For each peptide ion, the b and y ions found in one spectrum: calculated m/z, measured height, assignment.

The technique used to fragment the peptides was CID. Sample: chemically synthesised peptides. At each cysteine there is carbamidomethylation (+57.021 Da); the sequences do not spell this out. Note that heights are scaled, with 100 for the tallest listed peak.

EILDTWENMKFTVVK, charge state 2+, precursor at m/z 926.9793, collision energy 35
805.9160  100 (y_13 2+)
691.8605  95 (y_11 2+)
1095.5867  78 (y_9)
1281.6660  76 (y_10)
749.3740  71 (y_12 2+)
966.5441  66 (y_8)
1382.7137  48 (y_11)
593.3657  36 (y_5)
721.4607  36 (y_6)
862.4580  36 (y_14 2+)
852.5012  34 (y_7)
1497.7406  26 (y_12)
887.4146  24 (b_7)
446.2973  19 (y_4)
853.9266  19 (b_14 2+)
1132.4979  19 (b_9)
641.3367  17 (y_10 2+)
1607.7775  17 (b_13)
1706.8458  16 (b_14)
758.3719  14 (b_6)
1407.6613  12 (b_11)
1508.7090  10 (b_12)
572.2926  9 (b_5)
1610.8247  9 (y_13)
471.2449  7 (b_4)
804.3923  7 (b_13 2+)
345.2496  5 (y_3)
704.3343  5 (b_11 2+)
754.8582  5 (b_12 2+)
1001.4575  5 (b_8)
1260.5929  5 (b_10)
356.2180  3 (b_3)
548.2970  3 (y_9 2+)
630.8001  2 (b_10 2+)

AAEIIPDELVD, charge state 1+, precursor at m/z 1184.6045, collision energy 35
1051.5670  100 (b_10)
687.3196  86 (y_6)
952.4986  51 (b_9)
839.4146  33 (b_8)
800.4036  17 (y_7)
498.2922  6 (b_5)
1042.5303  6 (y_9)
710.3719  3 (b_7)
913.4877  3 (y_8)
385.2082  2 (b_4)
595.3450  2 (b_6)

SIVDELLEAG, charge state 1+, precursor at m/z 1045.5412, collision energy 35
970.5092  100 (b_9)
899.4720  26 (b_8)
770.4294  11 (b_7)
657.3454  5 (b_6)
845.4251  3 (y_8)
544.2613  2 (b_5)
502.2871  1 (y_5)
958.5092  1 (y_9)

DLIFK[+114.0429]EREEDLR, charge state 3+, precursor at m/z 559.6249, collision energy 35
668.3362  100 (y_9 2+)
724.8782  74 (y_10 2+)
288.2030  18 (y_2)
695.3359  14 (b_10 2+)
229.1183  12 (b_2)
594.8020  10 (y_8 2+)
342.2024  6 (b_3)
473.7331  6 (y_7 2+)
409.2118  2 (y_6 2+)
508.7798  2 (b_7 2+)
661.3151  2 (y_5)
489.2708  1 (b_4)
731.4086  1 (b_5)

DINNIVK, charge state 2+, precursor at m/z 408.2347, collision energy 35
587.3511  100 (y_5)
229.1183  28 (b_2)
669.3566  16 (b_6)
147.1128  12 (y_1)
246.1812  7 (y_2)
570.2882  7 (b_5)
473.3082  5 (y_4)
343.1612  2 (b_3)
350.7213  2 (y_6 2+)
359.2653  2 (y_3)
457.2041  2 (b_4)

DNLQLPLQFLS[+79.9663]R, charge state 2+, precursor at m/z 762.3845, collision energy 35
940.4652  100 (y_7)
584.3038  54 (b_5)
1053.5493  42 (y_8)
704.8710  33 (y_11 2+)
730.3284  30 (y_5)
343.1612  15 (b_3)
602.2698  15 (y_4)
471.2198  13 (b_4)
647.8496  13 (y_10 2+)
681.3566  10 (b_6)
843.4124  9 (y_6)
922.4993  9 (b_8)
1069.5676  7 (b_9)
342.1173  6 (y_2)
230.0771  5 (b_2)
470.7362  5 (y_7 2+)
591.3076  5 (y_9 2+)
1182.6517  5 (b_10)
455.2014  4 (y_3)
527.2783  4 (y_8 2+)
794.4407  4 (b_7)
1181.6078  3 (y_9)
422.2098  1 (y_6 2+)
1294.6919  1 (y_10)
1349.6501  1 (b_11)

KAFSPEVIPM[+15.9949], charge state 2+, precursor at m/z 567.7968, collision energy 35
872.4876  100 (b_8)
263.1060  71 (y_2)
759.4036  9 (b_7)
376.1901  8 (y_3)
485.2738  5 (b_9 2+)
701.3538  4 (y_6)
166.0532  3 (y_1)
434.2398  3 (b_4)
475.2585  2 (y_4)
788.3859  2 (y_7)
935.4543  2 (y_8)
347.2078  1 (b_3)
531.2925  1 (b_5)
969.5404  1 (b_9)